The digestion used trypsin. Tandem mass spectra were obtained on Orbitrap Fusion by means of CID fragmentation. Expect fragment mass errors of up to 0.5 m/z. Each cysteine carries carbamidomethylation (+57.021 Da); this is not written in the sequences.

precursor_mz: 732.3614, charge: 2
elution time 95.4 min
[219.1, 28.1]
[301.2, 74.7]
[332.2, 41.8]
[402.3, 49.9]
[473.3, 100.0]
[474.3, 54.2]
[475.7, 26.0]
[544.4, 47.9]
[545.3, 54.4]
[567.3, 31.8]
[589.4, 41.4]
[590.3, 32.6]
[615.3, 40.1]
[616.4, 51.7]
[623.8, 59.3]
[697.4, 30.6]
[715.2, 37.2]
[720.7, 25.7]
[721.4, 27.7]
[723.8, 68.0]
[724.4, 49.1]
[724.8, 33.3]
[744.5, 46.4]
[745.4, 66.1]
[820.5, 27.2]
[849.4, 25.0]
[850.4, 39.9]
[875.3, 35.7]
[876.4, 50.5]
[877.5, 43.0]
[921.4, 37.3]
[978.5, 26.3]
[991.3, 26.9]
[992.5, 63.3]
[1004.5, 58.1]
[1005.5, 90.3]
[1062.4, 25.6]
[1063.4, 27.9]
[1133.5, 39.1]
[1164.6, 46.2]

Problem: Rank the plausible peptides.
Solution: AFLQEMEAAATGPK
Posterior probability: 0.99

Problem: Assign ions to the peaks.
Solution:
ion	m/z
y5	473.3
y3	301.2
y10	1004.5
y4	402.3
y6	544.4
y8	744.5
b3	332.2
b5	589.4
y7	615.3
y9	875.3
b2	219.1
b9	991.3
b10	1062.4
b7	849.4

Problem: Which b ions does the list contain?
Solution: b2, b3, b5, b7, b9 and b10.

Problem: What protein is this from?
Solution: NADPH--hemoprotein reductase (AB1Y20_009915, A0AB34K3F1), residues 529 to 542.